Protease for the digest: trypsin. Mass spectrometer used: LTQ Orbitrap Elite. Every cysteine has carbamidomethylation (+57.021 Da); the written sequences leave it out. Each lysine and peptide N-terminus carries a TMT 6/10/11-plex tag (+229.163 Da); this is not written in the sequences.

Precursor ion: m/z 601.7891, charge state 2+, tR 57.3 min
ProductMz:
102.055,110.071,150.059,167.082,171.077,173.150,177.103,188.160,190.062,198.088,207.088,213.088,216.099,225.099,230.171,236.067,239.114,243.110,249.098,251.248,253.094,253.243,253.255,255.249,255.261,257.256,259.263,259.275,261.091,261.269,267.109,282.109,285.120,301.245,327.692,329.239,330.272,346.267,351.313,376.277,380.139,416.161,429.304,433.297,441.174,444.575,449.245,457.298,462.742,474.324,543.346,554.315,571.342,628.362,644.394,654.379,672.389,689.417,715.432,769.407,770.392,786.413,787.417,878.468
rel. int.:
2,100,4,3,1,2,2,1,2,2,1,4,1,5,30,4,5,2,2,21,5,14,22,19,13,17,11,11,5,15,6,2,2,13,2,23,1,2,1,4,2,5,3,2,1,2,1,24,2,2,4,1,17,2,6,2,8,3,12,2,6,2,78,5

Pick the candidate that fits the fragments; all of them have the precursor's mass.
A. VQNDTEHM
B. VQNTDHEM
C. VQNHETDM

Choice B (VQNTDHEM).

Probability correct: 99%
Fragment assignments:
* 102.055 = E immonium
* 110.071 = H immonium
* 150.059 = y1
* 198.088 = int(NT-H2O)
* 216.099 = int(NT)
* 225.099 = int(DH-CO)
* 230.171 = intact tag
* 239.114 = int(HE-CO)
* 243.110 = int(QN)
* 249.098 = int(HE-H2O)
* 253.094 = int(DH)
* 261.091 = y2-H2O
* 267.109 = int(HE)
* 301.245 = a1
* 329.239 = b1
* 416.161 = y3
* 429.304 = a2
* 457.298 = b2
* 462.742 = b6++
* 543.346 = a3
* 554.315 = b3-NH3
* 571.342 = b3
* 644.394 = a4
* 654.379 = b4-H2O
* 672.389 = b4
* 769.407 = b5-H2O
* 770.392 = b5-NH3
* 787.417 = b5